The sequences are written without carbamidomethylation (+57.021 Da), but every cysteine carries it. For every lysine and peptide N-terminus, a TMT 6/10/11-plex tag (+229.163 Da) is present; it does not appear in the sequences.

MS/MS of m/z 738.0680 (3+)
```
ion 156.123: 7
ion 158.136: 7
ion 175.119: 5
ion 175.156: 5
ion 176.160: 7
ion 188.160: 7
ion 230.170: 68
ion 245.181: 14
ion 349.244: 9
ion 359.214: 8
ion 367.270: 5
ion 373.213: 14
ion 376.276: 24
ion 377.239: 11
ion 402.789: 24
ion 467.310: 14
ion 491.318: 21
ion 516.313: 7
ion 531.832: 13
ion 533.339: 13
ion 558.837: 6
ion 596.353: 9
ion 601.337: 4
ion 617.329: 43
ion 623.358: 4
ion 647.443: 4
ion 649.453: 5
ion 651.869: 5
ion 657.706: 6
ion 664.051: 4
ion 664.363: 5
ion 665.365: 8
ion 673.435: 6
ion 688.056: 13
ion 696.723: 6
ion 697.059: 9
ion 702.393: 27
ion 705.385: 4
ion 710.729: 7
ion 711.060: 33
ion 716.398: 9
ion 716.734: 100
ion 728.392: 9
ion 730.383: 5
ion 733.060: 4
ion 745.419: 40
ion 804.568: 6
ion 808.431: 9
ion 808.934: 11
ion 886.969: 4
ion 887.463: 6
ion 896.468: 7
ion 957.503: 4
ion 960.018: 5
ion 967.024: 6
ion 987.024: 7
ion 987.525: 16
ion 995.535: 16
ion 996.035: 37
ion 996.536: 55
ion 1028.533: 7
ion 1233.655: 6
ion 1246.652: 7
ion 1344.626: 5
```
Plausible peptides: {"FRPDM[Oxidation]EEEEAKK": "almost certain, 99%"}
Mods: oxidation on M5
Molecular formula: C88[13C]12H161N20[15N]3O30S
Mass error: +0.3 ppm
Bond coverage: 9 of 11
Protein: Proteasome subunit beta type-7 (Psmb7, P70195)
Organism: Mus musculus
Observed mass: 2211.182 Da
Order not fixed by the main ion series: P3-D4, M5-E6
Explained peaks: 376.276 is y1+, 367.270 is y2++, 804.568 is y3+, 402.789 is y3++, 467.310 is y4++, 531.832 is y5++, 596.353 is y6++, 377.239 is b1+, 533.339 is b2+, 745.419 is b4+, 373.213 is b4++, 651.869 is y7-H2O++, 516.313 is b2-NH3+, 728.392 is b4-NH3+, 957.503 is b6-CH4SO+, 1344.626 is b9-CH4SO+, 349.244 is a1+, 716.734 is parent-CH4SO+++, 230.170 is intact tag

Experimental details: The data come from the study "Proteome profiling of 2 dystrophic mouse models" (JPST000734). The sample comes from Mus musculus. Enzyme used for proteolysis: trypsin. Instrument: Q Exactive; fragmentation: HCD.